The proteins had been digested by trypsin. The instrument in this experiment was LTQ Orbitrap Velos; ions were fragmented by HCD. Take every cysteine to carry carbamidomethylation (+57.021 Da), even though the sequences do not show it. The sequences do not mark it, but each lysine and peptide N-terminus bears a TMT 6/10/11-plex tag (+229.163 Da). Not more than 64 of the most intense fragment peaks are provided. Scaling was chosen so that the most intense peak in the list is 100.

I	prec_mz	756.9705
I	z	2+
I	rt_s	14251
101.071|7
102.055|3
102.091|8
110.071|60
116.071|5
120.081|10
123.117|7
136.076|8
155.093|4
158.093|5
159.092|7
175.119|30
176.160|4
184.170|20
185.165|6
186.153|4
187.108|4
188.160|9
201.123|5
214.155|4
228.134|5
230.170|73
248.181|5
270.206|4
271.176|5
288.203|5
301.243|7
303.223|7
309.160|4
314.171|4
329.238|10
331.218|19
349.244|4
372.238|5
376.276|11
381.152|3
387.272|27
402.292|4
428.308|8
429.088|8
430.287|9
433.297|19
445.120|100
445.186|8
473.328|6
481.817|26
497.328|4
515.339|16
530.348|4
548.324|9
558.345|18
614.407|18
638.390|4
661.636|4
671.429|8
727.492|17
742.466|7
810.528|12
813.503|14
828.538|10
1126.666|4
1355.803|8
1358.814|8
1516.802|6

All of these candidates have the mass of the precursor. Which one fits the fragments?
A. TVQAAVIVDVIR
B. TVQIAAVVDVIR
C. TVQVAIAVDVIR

B - TVQIAAVVDVIR.

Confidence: 0.99
Fragment ions: 175.119 [y1 +R], 288.203 [y2 +I], 387.272 [y3 +V], 331.218 [b1 +T], 430.287 [b2 +V], 558.345 [b3 +Q], 671.429 [b4 +I], 742.466 [b5 +A], 813.503 [b6 +A], 1126.666 [b9 +VVD], 158.093 [y1-NH3], 271.176 [y2-NH3], 303.223 [a1], 402.292 [a2], 530.348 [a3], 314.171 [int. VVD], 101.071 [imm(Q)], 230.170 [tag ion]